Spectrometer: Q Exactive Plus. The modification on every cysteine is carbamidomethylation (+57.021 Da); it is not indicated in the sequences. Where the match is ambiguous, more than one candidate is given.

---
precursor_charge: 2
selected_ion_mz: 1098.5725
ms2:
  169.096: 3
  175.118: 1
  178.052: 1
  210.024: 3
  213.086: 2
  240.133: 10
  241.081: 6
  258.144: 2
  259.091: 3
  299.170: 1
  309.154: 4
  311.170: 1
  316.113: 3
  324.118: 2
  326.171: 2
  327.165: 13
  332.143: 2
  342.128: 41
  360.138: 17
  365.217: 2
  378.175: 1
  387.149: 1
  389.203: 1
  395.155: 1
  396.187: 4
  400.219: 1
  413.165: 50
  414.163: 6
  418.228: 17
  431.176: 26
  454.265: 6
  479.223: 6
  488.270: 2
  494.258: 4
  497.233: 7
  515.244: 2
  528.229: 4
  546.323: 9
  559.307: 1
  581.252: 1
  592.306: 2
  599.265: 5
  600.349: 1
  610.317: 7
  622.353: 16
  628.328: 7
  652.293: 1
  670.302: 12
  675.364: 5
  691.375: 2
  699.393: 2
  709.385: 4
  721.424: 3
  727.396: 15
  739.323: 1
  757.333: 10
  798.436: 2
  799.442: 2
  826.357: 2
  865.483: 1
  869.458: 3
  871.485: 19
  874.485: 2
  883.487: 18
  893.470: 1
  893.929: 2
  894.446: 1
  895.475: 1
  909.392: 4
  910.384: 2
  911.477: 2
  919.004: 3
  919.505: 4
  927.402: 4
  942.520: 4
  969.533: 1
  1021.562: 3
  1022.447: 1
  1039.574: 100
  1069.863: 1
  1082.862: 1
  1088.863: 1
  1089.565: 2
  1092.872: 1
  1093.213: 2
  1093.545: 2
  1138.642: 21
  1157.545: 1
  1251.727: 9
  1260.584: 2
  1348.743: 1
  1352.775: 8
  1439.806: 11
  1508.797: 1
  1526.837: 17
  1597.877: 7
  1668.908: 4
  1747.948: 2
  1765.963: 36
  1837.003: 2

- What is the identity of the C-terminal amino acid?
  Lysine, i.e. K.

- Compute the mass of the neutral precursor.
  By the relation M = (m/z − 1.00728) × 2, M is 2195.130 Da.

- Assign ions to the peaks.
  AP internal at 169.096 | APA internal at 240.133 | b2-H2O at 241.081 | EK internal at 258.144 | b2 at 259.091 | APAA internal at 311.170 | PVE internal at 326.171 | PAAS internal at 327.165 | a3 at 332.143 | b3-H2O at 342.128 | b3 at 360.138 | VPAP internal at 365.217 | SSTL internal at 389.203 | y4-H2O at 400.219 | b4-H2O at 413.165 | b4-H2O isotope at 414.163 | y4 at 418.228 | b4 at 431.176 | PVEK internal at 454.265 | PAPVE internal at 494.258 | PAASST internal at 515.244 | b5 at 528.229 | y5 at 546.323 | b6-H2O at 581.252 | b6 at 599.265 | PAPVEK internal at 622.353 | b7-H2O at 652.293 | b7 at 670.302 | y6 at 675.364 | b8-H2O at 739.323 | b8 at 757.333 | y16(2+) at 799.442 | b9-H2O at 826.357 | y8 at 871.485 | y18-H2O(2+) at 874.485 | y18(2+) at 883.487 | y19(2+) at 919.004 | y19(2+) isotope at 919.505 | b10-H2O at 927.402 | y9 at 942.520 | y20(2+) at 969.533 | y10-H2O at 1021.562 | y10 at 1039.574 | precursor-H2O(2+) at 1089.565 | y11 at 1138.642 | y12 at 1251.727 | y13 at 1352.775 | y14 at 1439.806 | y15 at 1526.837 | y16 at 1597.877 | y17 at 1668.908 | y18-H2O at 1747.948 | y18 at 1765.963 | y19 at 1837.003

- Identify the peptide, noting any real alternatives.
    (ac)-SETAPAASSTLVPAPVEKPSSK: 99%

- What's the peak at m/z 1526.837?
  The ion y15 gives the peak at m/z 1526.837; it corresponds to the last 15 residues (SSTLVPAPVEKPSSK), charge 1+.

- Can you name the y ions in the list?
  y4, y5, y6, y8, y9, y10, y11, y12, y13, y14, y15, y16, y17, y18, y19 and y20.

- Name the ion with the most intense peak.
  Identity of m/z 1039.574: y10 - the last 10 residues (PAPVEKPSSK), charge 1+.

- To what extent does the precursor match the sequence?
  -0.8 ppm, based on a calculated m/z of 1098.5733.